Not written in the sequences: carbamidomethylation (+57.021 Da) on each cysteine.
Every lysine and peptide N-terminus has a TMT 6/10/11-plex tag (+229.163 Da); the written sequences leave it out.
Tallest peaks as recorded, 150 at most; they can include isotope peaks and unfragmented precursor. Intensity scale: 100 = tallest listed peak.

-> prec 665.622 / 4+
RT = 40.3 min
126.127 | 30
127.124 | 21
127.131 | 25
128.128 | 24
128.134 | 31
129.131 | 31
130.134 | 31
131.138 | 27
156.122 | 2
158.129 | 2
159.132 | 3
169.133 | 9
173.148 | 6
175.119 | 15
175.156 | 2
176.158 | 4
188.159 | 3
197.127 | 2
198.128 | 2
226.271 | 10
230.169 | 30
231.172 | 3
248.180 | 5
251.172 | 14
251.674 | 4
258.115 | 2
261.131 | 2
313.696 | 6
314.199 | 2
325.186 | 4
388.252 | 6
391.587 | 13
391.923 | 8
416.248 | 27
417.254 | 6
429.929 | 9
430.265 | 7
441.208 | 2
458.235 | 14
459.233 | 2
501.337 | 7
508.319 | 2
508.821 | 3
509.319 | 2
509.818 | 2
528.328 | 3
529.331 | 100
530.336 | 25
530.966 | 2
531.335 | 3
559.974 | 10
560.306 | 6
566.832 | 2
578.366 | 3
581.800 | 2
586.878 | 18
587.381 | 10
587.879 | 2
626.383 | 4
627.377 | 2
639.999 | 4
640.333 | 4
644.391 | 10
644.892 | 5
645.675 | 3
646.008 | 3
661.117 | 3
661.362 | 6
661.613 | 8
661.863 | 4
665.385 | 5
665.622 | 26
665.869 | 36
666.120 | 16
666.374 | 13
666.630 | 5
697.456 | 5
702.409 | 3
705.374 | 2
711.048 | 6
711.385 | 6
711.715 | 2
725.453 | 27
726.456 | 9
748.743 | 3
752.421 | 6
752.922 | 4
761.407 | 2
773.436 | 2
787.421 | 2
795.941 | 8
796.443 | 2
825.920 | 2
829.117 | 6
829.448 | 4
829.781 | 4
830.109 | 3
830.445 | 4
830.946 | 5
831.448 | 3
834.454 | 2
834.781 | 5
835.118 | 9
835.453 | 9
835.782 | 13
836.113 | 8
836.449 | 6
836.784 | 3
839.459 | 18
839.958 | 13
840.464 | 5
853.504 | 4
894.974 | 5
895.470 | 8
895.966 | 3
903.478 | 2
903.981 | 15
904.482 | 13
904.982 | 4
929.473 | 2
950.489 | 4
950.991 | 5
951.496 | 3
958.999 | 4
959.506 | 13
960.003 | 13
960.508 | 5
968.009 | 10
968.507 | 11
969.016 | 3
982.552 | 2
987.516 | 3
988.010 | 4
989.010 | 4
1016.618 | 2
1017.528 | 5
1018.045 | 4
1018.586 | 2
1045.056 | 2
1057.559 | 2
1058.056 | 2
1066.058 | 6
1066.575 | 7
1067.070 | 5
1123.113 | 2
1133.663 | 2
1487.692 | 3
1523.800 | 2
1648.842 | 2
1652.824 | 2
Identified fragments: 175.119 -> y1 +R, 458.235 -> y4 +PGE, 586.878 -> y6(2+) +KK, 391.587 -> y6(3+), 644.391 -> y7(2+) +D, 429.929 -> y7(3+), 752.421 -> y9(2+) +TD, 795.941 -> y10(2+) +S, 530.966 -> y10(3+), 839.459 -> y11(2+) +S, 559.974 -> y11(3+), 903.981 -> y12(2+) +E, 968.009 -> y13(2+) +Q, 645.675 -> y13(3+), 711.048 -> y15(3+) +PV, 748.743 -> y16(3+) +L, 416.248 -> b1 +W, 529.331 -> b2 +L, 626.383 -> b3 +P, 725.453 -> b4 +V, 853.504 -> b5 +Q, 982.552 -> b6 +E, 829.117 -> b16(3+), 441.208 -> y4-NH3, 578.366 -> y6-NH3(2+), 830.946 -> y11-NH3(2+), 894.974 -> y12-H2O(2+), 895.470 -> y12-NH3(2+), 958.999 -> y13-H2O(2+), 388.252 -> a1, 501.337 -> a2, 697.456 -> a4, 661.117 -> parent-H2O(4+), 661.362 -> parent-NH3(4+), 665.622 -> parent(4+), 169.133 -> internal-PV-CO, 197.127 -> internal-PV, 325.186 -> internal-PVQ, 230.169 -> cleaved tag, 126.127 -> reporter ion, 127.124 -> reporter ion, 127.131 -> reporter ion, 128.128 -> reporter ion, 128.134 -> reporter ion, 129.131 -> reporter ion, 130.134 -> reporter ion, 131.138 -> reporter ion, 231.172 -> cleaved tag 13C, 391.923 -> y6(3+) 13C, 417.254 -> b1 13C, 430.265 -> y7(3+) 13C, 530.336 -> b2 13C, 531.335 -> b2 13C2, 560.306 -> y11(3+) 13C, 587.381 -> y6(2+) 13C, 587.879 -> y6(2+) 13C2, 644.892 -> y7(2+) 13C, 646.008 -> y13(3+) 13C, 661.613 -> parent-NH3(4+) 13C, 661.863 -> parent-NH3(4+) 13C2, 665.869 -> parent(4+) 13C, 666.120 -> parent(4+) 13C2, 666.374 -> parent(4+) 13C3, 711.385 -> y15(3+) 13C, 711.715 -> y15(3+) 13C2, 726.456 -> b4 13C, 752.922 -> y9(2+) 13C, 796.443 -> y10(2+) 13C, 829.448 -> b16(3+) 13C, 829.781 -> b16(3+) 13C2, 830.109 -> b16(3+) 13C3, 831.448 -> y11-NH3(2+) 13C, 839.958 -> y11(2+) 13C, 840.464 -> y11(2+) 13C2, 895.966 -> y12-NH3(2+) 13C, 904.482 -> y12(2+) 13C, 904.982 -> y12(2+) 13C2, 968.507 -> y13(2+) 13C, 969.016 -> y13(2+) 13C2
Best candidate: WLPVQESSTDDKKPGER
Assignment confidence: very high
Modifications: only the fixed ones; Chemical formula: C109[13C]12H194N27[15N]3O36; Intensity explained: 76%; Source protein: Signal peptidase complex subunit 1 (SPCS1, Q9Y6A9); Position in protein: 144-160; Protein's organism: Homo sapiens; Measured neutral mass: 2658.459 Da; Order taken from the database: T9-D10, P14-E16

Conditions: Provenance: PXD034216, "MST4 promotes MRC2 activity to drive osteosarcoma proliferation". The material is from Homo sapiens. Conditions of this sample: strain: SaOS-2; material: osteosarcoma cells; tmt mix: MST4 overexpression and empty vector control, three replicates each. Protease for the digest: trypsin. The spectra come from Orbitrap Fusion, and fragmentation was by HCD.